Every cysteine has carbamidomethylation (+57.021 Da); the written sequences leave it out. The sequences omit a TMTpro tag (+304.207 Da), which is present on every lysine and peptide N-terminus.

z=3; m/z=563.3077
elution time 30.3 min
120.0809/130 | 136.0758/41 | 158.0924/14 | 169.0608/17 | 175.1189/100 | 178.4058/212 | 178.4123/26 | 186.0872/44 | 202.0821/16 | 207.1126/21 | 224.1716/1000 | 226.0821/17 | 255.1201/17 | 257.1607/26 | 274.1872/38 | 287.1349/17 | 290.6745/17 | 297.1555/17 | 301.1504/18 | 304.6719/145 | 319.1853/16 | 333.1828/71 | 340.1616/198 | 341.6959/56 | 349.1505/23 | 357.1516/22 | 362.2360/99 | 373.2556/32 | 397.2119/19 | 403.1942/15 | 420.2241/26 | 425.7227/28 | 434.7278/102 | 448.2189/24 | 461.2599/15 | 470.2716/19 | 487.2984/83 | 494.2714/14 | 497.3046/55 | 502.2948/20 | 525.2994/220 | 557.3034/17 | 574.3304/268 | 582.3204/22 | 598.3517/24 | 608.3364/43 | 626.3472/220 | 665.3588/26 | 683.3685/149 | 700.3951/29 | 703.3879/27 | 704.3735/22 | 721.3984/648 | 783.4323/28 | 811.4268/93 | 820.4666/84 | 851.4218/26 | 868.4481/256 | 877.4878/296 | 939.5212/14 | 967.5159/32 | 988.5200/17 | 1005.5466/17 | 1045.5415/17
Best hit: GYTGQGVFSNVVR [99%]
PTMs: only the fixed ones; Elemental formula: C69[13C]7H119N19[15N]2O22; Matched intensity: 61%; Bond coverage: 12 of 12; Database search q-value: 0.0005; From protein: Serine/threonine-protein kinase PRP4 homolog (PRP4K, Q13523); Location: 691-703; Termini: one end was not made by the enzyme
Labelled peaks:
120.0809/130 imm. F | 136.0758/41 imm. Y | 158.0924/14 y1-NH3 | 169.0608/17 none | 175.1189/100 y1 | 178.4058/212 none | 178.4123/26 none | 186.0872/44 int GQ | 202.0821/16 int SN | 207.1126/21 none | 224.1716/1000 none | 226.0821/17 none | 255.1201/17 none | 257.1607/26 y2-NH3 | 274.1872/38 y2 | 287.1349/17 int TGQ | 290.6745/17 none | 297.1555/17 none | 301.1504/18 int SNV | 304.6719/145 none | 319.1853/16 none | 333.1828/71 none | 340.1616/198 none | 341.6959/56 none | 349.1505/23 int FSN | 357.1516/22 none | 362.2360/99 b1 | 373.2556/32 y3 | 397.2119/19 none | 403.1942/15 none | 420.2241/26 none | 425.7227/28 none | 434.7278/102 none | 448.2189/24 int VFSN | 461.2599/15 none | 470.2716/19 y4-NH3 | 487.2984/83 y4 | 494.2714/14 y9-H2O++ | 497.3046/55 a2 | 502.2948/20 none | 525.2994/220 b2 | 557.3034/17 p-H2O+++ | 574.3304/268 y5 | 582.3204/22 none | 598.3517/24 a3 | 608.3364/43 b3-H2O | 626.3472/220 b3 | 665.3588/26 b4-H2O | 683.3685/149 b4 | 700.3951/29 none | 703.3879/27 y6-H2O | 704.3735/22 y6-NH3 | 721.3984/648 y6 | 783.4323/28 a5 | 811.4268/93 b5 | 820.4666/84 y7 | 851.4218/26 b6-NH3 | 868.4481/256 b6 | 877.4878/296 y8 | 939.5212/14 a7 | 967.5159/32 b7 | 988.5200/17 y9-NH3 | 1005.5466/17 y9 | 1045.5415/17 y10-NH3

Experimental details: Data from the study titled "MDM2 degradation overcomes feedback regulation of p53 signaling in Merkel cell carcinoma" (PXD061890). Sample: Homo sapiens. Digestion: trypsin. Precursors were fragmented using HCD; instrument: Orbitrap Fusion Lumos.